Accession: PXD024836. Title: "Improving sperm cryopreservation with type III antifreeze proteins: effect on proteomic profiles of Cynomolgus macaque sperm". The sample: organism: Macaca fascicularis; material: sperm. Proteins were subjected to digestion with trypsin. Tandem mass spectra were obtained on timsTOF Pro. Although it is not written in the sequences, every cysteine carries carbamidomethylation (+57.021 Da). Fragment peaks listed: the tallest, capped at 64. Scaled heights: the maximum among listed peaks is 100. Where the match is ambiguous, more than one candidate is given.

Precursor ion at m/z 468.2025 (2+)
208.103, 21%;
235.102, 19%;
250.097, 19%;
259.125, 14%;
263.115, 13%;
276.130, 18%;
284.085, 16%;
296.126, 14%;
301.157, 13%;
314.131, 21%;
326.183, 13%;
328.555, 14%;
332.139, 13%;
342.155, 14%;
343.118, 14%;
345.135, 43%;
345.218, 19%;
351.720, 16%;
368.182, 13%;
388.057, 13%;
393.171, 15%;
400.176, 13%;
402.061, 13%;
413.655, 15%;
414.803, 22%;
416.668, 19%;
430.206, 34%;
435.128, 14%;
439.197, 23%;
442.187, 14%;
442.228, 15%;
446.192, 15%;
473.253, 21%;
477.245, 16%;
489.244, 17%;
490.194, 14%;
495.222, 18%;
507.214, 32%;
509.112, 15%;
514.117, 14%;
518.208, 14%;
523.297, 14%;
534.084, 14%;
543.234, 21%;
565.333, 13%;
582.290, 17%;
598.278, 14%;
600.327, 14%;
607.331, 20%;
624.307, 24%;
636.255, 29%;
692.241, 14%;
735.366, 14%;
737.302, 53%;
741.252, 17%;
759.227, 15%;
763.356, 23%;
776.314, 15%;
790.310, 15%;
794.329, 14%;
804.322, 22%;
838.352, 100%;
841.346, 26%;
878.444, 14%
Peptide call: PTTENMDK
Estimated confidence: very high, 99%
Modifications: none; Share of listed intensity explained: 28%; Bond coverage: 5 of 7; Precursor neutral mass: 934.390 Da
Identified fragments: y3 at 393.171, y4 at 507.214, y5 at 636.255, y6 at 737.302, y7 at 838.352, b5 at 543.234, y4-17 at 490.194, int TTE-18 at 314.131, int TTE at 332.139, int TEN at 345.135